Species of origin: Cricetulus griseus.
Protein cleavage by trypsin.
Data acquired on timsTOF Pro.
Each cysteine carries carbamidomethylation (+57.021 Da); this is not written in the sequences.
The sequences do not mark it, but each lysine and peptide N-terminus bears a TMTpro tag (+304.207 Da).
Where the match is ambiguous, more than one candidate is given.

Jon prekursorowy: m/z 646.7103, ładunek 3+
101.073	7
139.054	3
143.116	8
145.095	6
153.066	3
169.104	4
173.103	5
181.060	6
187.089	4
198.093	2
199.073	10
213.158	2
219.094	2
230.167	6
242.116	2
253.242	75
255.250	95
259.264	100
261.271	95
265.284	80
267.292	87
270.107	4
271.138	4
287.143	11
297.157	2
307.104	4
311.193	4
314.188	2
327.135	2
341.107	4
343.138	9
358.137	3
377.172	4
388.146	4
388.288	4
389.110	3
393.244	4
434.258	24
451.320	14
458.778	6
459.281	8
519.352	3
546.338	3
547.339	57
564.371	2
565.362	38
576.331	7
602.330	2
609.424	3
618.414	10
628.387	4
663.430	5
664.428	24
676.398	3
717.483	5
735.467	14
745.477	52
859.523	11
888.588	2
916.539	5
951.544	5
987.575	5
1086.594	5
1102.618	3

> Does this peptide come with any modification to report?
Nope.

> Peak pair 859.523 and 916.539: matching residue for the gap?
Delta = 57.016; match: glycine (G) (residue mass 57.021).

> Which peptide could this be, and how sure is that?
ELVVNGADTAVNK 0.99

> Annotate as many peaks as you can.
ion	m/z
b(2)	547.339
b(4)	745.477
y(2)	565.362
y(3)	664.428
b(1)	434.258
y(1)	451.320
y(4)	735.467
b(5)	859.523
a(3)	618.414
b(6)	916.539
a(4)	717.483
y(6)	951.544
b(7)	987.575
internal VNG	271.138
internal NGAD	358.137
a(2)	519.352
b(8)	1102.618

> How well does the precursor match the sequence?
theoretical_mz=646.7099; error=+0.6 ppm.